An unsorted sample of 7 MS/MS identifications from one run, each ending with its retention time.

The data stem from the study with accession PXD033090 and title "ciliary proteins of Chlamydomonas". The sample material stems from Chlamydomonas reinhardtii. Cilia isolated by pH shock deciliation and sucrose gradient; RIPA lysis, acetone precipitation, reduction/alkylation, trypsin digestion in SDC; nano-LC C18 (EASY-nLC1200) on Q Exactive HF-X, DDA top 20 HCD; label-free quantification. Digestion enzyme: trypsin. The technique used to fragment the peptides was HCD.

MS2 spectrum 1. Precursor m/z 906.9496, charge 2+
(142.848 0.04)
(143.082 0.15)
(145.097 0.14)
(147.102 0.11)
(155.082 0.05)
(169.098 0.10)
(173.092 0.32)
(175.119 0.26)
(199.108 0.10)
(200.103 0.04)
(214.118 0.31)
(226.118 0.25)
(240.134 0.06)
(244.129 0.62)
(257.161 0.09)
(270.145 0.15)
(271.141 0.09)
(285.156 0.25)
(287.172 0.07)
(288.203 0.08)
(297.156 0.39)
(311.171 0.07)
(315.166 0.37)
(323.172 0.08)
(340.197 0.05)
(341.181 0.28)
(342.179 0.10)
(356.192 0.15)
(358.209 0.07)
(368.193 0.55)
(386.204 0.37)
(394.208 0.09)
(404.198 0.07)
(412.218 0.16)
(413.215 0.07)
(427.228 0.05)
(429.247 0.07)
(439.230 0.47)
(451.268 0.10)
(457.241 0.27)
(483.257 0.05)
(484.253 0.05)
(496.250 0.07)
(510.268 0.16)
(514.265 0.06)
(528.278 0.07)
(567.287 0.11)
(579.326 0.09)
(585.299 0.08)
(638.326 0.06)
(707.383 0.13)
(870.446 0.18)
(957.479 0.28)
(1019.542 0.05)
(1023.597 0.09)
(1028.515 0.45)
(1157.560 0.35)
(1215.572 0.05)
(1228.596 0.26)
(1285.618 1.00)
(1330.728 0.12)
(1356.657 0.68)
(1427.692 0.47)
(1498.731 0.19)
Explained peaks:
175.119: y_1 +R
288.203: y_2 +L
451.268: y_3 +Y
579.326: y_4 +Q
707.383: y_5 +Q
870.446: y_6 +Y
957.479: y_7 +S
1028.515: y_8 +A
1157.560: y_9 +E
1228.596: y_10 +A
1285.618: y_11 +G
1356.657: y_12 +A
1427.692: y_13 +A
1498.731: y_14 +A
173.092: b_2 +TA
244.129: b_3 +A
315.166: b_4 +A
386.204: b_5 +A
457.241: b_6 +A
528.278: b_7 +A
585.299: b_8 +G
155.082: b_2-H2O
226.118: b_3-H2O
297.156: b_4-H2O
368.193: b_5-H2O
439.230: b_6-H2O
510.268: b_7-H2O
567.287: b_8-H2O
638.326: b_9-H2O
145.097: a_2
287.172: a_4
358.209: a_5
429.247: a_6
143.082: internal-AA
200.103: internal-AAG
214.118: internal-AAA
271.141: internal-AAAG
285.156: internal-AAAA
Call: TAAAAAAGAEASYQQYLR
Match probability: 99%
Competing matches: nothing close
Elution time: 96.0 minutes

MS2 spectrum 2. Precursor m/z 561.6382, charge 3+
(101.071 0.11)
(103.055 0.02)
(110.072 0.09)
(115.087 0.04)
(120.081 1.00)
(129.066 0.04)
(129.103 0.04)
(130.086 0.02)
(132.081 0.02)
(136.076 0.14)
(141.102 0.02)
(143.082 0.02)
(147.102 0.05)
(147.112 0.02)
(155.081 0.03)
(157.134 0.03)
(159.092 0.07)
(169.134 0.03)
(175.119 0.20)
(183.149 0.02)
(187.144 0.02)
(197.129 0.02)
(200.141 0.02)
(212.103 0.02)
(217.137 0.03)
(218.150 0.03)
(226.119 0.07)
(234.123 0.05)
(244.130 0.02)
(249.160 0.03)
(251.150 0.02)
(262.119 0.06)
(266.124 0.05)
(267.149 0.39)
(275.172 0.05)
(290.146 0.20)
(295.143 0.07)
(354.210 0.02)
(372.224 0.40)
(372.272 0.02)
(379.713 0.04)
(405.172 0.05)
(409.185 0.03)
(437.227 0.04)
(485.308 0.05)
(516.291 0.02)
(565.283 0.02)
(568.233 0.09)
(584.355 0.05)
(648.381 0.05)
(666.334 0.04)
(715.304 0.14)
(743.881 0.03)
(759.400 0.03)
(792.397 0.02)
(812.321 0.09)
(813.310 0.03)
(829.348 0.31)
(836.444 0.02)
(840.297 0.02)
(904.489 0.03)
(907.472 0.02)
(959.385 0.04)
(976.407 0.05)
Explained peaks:
147.112: y_1 +K
218.150: y_2 +A
275.172: y_3 +G
372.224: y_4 +P
485.308: y_5 +L
648.381: y_6 +Y
904.489: y_9 +GAQ
437.227: b_3 +WLH
565.283: b_4 +Q
666.334: b_5 +T
836.444: b_7 +LG
907.472: b_8 +A
129.103: y_1-H2O
130.086: y_1-NH3
200.141: y_2-H2O
759.400: y_7-NH3
226.119: internal-PGA
101.071: imm. Q
110.072: imm. H
136.076: imm. Y
159.092: imm. W
Call: WLHQTLGAQYLPGAK
Match probability: 99%
Competing matches: nothing close
Another precursor seems to contribute: FFNFYDDR/2 at m/z 562.25, with y_1 175.119, y_2 290.146, b_2 295.143, y_3 405.172, b_3 409.185, y_4 568.233, y_5 715.304, y_6 829.348
Elution time: 97.6 minutes

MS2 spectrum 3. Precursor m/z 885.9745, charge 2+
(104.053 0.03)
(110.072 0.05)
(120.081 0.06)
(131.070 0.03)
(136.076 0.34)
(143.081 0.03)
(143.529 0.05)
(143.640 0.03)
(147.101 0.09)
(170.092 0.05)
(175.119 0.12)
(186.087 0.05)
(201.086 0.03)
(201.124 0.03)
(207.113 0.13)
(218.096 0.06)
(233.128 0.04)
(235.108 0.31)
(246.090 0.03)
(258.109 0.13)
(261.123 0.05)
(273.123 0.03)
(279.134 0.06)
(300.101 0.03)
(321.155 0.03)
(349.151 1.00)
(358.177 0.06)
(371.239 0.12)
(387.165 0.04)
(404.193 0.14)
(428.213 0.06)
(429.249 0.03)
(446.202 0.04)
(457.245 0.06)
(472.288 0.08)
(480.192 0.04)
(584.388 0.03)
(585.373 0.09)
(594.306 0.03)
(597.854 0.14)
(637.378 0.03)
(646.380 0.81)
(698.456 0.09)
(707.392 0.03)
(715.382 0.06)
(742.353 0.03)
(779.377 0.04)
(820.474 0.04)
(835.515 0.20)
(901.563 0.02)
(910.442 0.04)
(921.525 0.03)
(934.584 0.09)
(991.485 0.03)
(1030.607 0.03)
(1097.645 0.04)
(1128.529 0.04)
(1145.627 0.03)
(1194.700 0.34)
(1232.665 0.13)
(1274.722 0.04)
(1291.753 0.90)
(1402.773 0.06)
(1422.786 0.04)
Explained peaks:
175.119: y_1 +R
371.239: y_3 +PV
472.288: y_4 +T
585.373: y_5 +L
698.456: y_6 +L
835.515: y_7 +H
934.584: y_8 +V
1097.645: y_9 +Y
1194.700: y_10 +P
597.854: y_10^2
1291.753: y_11 +P
646.380: y_11^2
1422.786: y_12 +M
235.108: b_2 +YA
349.151: b_3 +N
480.192: b_4 +M
1274.722: y_11-NH3
637.378: y_11-H2O^2
207.113: a_2
321.155: a_3
186.087: internal-AN
218.096: internal-NM-CO
233.128: internal-PY-CO
246.090: internal-NM
261.123: internal-PY
358.177: internal-PPY
457.245: internal-PPYV
594.306: internal-PPYVH
707.392: internal-PPYVHL
104.053: imm. M
110.072: imm. H
136.076: imm. Y
Call: YANMPPYVHLLTPVR
Match probability: 99%
Competing matches: nothing close
Elution time: 112.1 minutes

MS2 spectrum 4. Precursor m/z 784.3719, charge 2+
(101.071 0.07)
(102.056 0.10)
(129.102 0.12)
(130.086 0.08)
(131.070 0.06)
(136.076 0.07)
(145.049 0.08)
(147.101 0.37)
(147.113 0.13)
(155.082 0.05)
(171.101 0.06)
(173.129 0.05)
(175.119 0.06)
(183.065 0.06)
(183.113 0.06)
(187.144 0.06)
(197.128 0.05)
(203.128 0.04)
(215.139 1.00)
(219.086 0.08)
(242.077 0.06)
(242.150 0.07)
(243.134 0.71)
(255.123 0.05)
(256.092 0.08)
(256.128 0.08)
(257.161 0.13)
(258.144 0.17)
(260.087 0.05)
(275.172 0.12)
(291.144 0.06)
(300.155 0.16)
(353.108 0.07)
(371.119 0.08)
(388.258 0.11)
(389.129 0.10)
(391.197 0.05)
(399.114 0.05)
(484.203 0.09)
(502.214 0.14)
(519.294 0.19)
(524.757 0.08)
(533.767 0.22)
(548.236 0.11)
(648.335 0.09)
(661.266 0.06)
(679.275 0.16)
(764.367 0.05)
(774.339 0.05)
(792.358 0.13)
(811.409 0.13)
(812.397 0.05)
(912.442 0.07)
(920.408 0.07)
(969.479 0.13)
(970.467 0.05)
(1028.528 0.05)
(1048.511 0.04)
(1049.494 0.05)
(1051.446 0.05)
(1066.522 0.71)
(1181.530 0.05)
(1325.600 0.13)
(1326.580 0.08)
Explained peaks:
147.113: y_1 +K
275.172: y_2 +Q
388.258: y_3 +I
519.294: y_4 +M
648.335: y_5 +E
811.409: y_6 +Y
912.442: y_7 +T
969.479: y_8 +G
1066.522: y_9 +P
533.767: y_9^2
1181.530: y_10 +D
1325.600: y_12 +GS
243.134: b_2 +LE
300.155: b_3 +G
502.214: b_5 +SD
920.408: b_9
129.102: y_1-H2O
130.086: y_1-NH3
257.161: y_2-H2O
258.144: y_2-NH3
1048.511: y_9-H2O
1049.494: y_9-NH3
524.757: y_9-H2O^2
484.203: b_5-H2O
215.139: a_2
155.082: internal-PG
242.077: internal-GSD-H2O
242.150: internal-IQ
256.128: internal-PGT
260.087: internal-GSD
389.129: internal-EGSD
548.236: internal-PGTYE
679.275: internal-PGTYEM
101.071: imm. Q
102.056: imm. E
136.076: imm. Y
Call: LEGSDPGTYEMIQK
Match probability: 99%
Competing matches: nothing close
Elution time: 60.6 minutes

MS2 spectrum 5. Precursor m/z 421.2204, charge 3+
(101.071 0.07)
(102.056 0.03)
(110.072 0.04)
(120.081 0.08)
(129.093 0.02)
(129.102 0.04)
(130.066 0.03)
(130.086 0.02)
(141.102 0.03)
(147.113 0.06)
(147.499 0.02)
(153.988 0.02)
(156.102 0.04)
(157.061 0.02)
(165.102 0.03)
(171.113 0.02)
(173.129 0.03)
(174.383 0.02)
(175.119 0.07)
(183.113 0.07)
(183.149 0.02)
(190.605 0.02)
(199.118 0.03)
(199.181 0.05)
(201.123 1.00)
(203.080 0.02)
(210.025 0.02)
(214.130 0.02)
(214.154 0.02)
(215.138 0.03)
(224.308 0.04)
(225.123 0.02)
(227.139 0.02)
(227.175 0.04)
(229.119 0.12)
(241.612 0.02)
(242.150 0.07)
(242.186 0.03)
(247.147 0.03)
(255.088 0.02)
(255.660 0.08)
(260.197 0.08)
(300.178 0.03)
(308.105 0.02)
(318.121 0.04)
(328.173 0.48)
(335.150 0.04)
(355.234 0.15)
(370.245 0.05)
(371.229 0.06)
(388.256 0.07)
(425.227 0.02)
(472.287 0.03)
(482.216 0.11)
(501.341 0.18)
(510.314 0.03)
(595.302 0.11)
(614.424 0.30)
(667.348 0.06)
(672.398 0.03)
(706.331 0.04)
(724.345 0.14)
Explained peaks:
175.119: y_1 +R
335.150: y_2 +C[+57.0215]
482.216: y_3 +F
241.612: y_3^2
595.302: y_4 +I
724.345: y_5 +E
214.130: b_2 +GR
328.173: b_3 +N
425.227: b_4 +P
667.348: b_6 +LE
318.121: y_2-NH3
706.331: y_5-H2O
300.178: a_3
102.056: imm. E
120.081: imm. F
Call: GRNPLEIFC[+57.0215]R
Match probability: 99%
Competing matches: nothing close
Elution time: 87.4 minutes

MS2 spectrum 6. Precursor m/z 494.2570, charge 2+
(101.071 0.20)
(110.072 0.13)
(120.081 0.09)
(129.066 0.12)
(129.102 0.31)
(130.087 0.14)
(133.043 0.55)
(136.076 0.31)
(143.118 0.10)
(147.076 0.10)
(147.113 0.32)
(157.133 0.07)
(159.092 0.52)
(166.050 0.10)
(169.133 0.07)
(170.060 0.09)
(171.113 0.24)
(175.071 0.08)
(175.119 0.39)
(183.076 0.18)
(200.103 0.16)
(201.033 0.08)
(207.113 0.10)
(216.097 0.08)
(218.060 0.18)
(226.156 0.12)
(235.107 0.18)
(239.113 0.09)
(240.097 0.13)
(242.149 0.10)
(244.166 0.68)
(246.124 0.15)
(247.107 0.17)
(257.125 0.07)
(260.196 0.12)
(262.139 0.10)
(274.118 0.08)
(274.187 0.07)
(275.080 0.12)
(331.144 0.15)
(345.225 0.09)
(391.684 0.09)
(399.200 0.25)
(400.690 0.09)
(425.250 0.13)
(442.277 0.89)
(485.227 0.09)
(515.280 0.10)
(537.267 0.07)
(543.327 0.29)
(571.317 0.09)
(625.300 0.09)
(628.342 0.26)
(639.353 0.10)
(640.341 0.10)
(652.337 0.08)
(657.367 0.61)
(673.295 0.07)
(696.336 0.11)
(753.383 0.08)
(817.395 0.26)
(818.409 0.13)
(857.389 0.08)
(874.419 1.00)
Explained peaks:
175.119: y_1 +R
274.187: y_2 +V
345.225: y_3 +A
442.277: y_4 +P
543.327: y_5 +T
657.367: y_6 +N
817.395: y_7 +C[+57.0215]
874.419: y_8 +G
171.113: b_2 +IG
331.144: b_3 +C[+57.0215]
425.250: y_4-NH3
639.353: y_6-H2O
640.341: y_6-NH3
400.690: y_7-NH3^2
857.389: y_8-NH3
143.118: a_2
133.043: imm. C(cam)
Call: IGC[+57.0215]NTPAVR
Match probability: 99%
Competing matches: nothing close
Elution time: 11.4 minutes

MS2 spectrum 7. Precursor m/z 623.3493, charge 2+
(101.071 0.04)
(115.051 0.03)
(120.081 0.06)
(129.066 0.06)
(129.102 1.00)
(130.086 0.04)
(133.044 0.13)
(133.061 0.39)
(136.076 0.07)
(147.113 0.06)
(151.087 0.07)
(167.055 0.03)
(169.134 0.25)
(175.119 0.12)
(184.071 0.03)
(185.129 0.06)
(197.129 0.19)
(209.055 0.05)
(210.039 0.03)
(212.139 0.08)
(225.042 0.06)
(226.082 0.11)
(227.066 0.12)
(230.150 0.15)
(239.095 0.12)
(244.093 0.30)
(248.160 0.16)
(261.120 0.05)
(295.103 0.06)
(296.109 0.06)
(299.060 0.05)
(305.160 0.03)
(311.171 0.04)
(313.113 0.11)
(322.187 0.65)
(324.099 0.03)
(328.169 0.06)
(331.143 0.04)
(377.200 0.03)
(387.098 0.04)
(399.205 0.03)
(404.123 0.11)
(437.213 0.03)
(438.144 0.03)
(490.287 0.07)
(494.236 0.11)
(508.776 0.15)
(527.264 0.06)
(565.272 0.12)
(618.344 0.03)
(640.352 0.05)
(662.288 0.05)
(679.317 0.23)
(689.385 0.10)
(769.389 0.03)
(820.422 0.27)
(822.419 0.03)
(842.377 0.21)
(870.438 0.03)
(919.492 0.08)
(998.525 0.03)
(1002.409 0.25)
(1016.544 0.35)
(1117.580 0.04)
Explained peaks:
147.113: y_1 +K
248.160: y_2 +T
377.200: y_3 +E
490.287: y_4 +L
618.344: y_5 +Q
689.385: y_6 +A
820.422: y_7 +M
919.492: y_8 +V
1016.544: y_9 +P
508.776: y_9^2
230.150: b_2 +KT
998.525: b_9
129.102: y_1-H2O
130.086: y_1-NH3
212.139: b_2-H2O
328.169: internal-PVM
331.143: internal-MAQ
399.205: internal-PVMA
527.264: internal-PVMAQ
640.352: internal-PVMAQL
101.071: imm. Q
Call: KTPVMAQLETK
Match probability: 99%
Competing matches: nothing close
Another precursor seems to contribute: DQC[+57.0215]YNAGDFR/2 at m/z 623.25, with y_1 175.119, b_2 244.093, y_2 322.187, b_3 404.123, y_3 437.213, y_4 494.236, y_5 565.272, y_6 679.317, y_7 842.377, y_8 1002.409
Elution time: 24.8 minutes